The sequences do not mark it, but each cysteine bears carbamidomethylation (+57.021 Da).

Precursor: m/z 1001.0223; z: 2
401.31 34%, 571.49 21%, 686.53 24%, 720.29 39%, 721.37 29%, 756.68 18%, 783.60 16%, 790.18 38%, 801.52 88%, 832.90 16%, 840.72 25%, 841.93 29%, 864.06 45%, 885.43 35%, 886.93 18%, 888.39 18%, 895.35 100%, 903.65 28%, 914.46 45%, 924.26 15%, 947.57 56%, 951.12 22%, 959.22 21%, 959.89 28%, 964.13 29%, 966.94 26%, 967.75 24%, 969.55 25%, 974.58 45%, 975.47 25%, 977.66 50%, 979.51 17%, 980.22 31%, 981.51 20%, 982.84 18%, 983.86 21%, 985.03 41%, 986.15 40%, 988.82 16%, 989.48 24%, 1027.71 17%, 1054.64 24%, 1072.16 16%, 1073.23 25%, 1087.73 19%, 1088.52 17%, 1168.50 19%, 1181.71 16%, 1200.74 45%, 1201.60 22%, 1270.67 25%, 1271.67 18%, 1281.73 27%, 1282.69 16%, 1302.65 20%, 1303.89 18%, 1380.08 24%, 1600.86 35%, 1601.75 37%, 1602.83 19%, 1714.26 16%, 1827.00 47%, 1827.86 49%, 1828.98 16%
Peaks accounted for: 401.31 y3, 571.49 y5, 686.53 y6, 801.52 y7, 914.46 y8, 1027.71 y9, 1302.65 y11, 790.18 y13^2, 895.35 y15^2, 974.58 b8, 1087.73 b9, 1200.74 b10, 1600.86 b14, 1827.00 b16, 783.60 y7-18, 975.47 b8 13C, 1201.60 b10 13C, 1601.75 b14 13C, 1827.86 b16 13C
Proposed peptide: (pyro)-QTPIFEQM(ox)LIDDGILLR
Chance of being right: 0.99
Competing matches: n/a
Modified residues: cyclisation to pyroglutamate on the N-terminus and oxidation on M8
Calculated mass: 2000.0289 Da
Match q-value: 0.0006
From protein: GDP-polyphosphate phosphotransferase (ppk2, O05877)

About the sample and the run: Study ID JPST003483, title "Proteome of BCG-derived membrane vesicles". The analysed material came from Mycobacterium tuberculosis variant bovis BCG. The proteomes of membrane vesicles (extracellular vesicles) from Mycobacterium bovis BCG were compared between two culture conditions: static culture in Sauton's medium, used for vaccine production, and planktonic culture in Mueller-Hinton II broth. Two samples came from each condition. The sample: strain: BCG; material: membrane vesicles; extract: SDS-PAGE in-gel tryptic digest. The protease here was trypsin. The experiment used LTQ Orbitrap Velos Pro as its mass spectrometer. The fragment scans are low resolution (about ±0.5 m/z).